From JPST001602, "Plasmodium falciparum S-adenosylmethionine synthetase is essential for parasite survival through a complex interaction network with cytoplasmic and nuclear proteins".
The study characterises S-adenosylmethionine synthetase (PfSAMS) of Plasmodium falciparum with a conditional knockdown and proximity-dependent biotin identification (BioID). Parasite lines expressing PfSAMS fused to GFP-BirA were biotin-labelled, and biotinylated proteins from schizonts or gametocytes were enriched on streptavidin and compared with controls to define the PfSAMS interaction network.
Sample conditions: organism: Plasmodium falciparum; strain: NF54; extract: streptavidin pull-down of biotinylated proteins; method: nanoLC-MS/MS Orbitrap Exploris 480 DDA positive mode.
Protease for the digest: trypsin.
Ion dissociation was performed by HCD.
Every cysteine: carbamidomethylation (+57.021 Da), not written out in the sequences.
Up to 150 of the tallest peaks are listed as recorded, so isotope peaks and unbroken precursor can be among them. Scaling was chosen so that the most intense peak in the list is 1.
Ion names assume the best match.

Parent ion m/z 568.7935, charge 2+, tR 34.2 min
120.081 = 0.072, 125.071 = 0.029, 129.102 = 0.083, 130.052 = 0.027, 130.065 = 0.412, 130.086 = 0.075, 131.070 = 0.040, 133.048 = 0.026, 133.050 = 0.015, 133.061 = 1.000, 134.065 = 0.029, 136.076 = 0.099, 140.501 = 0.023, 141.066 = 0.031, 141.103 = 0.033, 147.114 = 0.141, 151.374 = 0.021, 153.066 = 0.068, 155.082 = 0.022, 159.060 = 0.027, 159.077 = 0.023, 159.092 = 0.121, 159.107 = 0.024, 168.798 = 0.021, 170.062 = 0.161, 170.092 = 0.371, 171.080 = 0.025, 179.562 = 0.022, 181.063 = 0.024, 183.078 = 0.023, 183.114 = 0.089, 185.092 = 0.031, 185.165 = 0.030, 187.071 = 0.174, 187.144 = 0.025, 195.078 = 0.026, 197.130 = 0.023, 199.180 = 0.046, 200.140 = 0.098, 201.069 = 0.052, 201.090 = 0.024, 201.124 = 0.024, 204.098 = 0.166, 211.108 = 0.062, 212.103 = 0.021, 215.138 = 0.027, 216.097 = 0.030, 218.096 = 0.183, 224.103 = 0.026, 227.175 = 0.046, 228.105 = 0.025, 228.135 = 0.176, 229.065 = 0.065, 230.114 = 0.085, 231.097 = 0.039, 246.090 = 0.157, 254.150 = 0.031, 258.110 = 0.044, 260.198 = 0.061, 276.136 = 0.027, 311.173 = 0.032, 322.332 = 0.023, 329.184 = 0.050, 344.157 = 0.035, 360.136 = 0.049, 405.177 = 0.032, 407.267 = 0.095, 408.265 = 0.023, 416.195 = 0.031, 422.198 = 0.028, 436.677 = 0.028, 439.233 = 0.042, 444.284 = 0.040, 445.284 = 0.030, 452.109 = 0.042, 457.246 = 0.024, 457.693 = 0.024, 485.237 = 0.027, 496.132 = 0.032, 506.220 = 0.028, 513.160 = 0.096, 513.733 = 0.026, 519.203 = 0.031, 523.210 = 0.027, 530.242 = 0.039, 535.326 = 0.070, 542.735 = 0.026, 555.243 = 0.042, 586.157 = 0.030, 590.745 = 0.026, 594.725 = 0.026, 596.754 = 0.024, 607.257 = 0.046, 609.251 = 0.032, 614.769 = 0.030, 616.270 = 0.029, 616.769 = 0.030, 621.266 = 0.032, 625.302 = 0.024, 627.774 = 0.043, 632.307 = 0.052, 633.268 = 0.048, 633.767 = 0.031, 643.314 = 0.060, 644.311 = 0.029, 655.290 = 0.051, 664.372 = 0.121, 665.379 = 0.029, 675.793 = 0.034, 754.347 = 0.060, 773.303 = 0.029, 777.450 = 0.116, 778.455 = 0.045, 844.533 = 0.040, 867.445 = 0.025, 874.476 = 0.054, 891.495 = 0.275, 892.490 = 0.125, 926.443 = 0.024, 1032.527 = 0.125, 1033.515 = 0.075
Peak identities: 120.081 imm. F; 129.102 y1-H2O; 130.086 y1-NH3; 147.114 y1; 218.096 a2; 229.065 b2-NH3; 246.090 b2; 260.198 y2; 360.136 b3; 405.177 int(EQF); 407.267 y3; 485.237 int(NIEQ); 535.326 y4; 664.372 y5; 665.379 y5 iso1; 777.450 y6; 778.455 y6 iso1; 874.476 y7-NH3; 891.495 y7; 892.490 y7 iso1
Top hit: NMNIEQFLK - near certain, 99%
Modifications: none; Chemical formula: C50H81N13O15S; Calculated monoisotopic mass: 1135.5696 Da; Backbone bonds with an ion: 7 of 8; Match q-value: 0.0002; Measured neutral mass: 1135.572 Da